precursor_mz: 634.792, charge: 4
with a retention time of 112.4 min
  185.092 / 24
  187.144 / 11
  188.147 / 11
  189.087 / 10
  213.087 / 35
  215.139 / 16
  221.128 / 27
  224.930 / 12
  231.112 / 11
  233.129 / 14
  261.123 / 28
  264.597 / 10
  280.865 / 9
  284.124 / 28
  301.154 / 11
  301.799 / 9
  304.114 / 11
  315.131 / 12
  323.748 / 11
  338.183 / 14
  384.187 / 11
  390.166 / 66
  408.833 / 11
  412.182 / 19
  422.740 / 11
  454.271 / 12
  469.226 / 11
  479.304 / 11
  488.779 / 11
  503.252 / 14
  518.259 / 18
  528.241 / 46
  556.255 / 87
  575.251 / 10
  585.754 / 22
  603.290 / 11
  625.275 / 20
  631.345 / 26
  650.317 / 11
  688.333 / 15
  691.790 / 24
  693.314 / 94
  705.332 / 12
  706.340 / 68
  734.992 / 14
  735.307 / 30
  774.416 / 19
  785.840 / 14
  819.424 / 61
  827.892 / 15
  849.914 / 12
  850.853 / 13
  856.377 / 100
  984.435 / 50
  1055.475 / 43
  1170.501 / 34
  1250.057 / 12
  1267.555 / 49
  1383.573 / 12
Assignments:
* 338.183 = y2
* 469.226 = y3
* 556.255 = y4
* 693.314 = y5
* 856.377 = y6
* 984.435 = y7
* 1055.475 = y8
* 528.241 = y8++
* 1170.501 = y9
* 585.754 = y9++
* 1267.555 = y10
* 691.790 = y11++
* 735.307 = y12++
* 785.840 = y13++
* 189.087 = b2
* 706.340 = b6
* 819.424 = b7
* 625.275 = y10-H2O++
* 850.853 = y14-NH3++
* 688.333 = b6-H2O
* 185.092 = int. DP-CO
* 213.087 = int. DP
* 233.129 = int. PY-CO
* 261.123 = int. PY
* 284.124 = int. PDA
* 304.114 = int. TSD
* 315.131 = int. DAQ
* 390.166 = int. PYE
* 412.182 = int. PDAQ
* 503.252 = int. PYEI
* 518.259 = int. KPYE
* 650.317 = int. PYEIF
Matches: {"TSKPYEIFTSDPDAQYHSMYR": "firm, 99%"}
Monoisotopic mass: 2535.1376 Da; Matched intensity: 76%; Bond coverage: 15 of 20; Organism: Chlorobaculum tepidum; Measured neutral mass: 2535.139 Da

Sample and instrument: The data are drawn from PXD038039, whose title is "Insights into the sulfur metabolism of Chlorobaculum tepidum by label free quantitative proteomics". Source species: Chlorobaculum tepidum TLS. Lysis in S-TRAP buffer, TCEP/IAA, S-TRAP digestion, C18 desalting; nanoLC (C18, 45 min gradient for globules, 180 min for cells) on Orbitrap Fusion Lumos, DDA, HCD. Sample details: material: whole cell lysate; time: 40 hours post incubation. Digestion protease: trypsin. MS/MS fragmentation: HCD.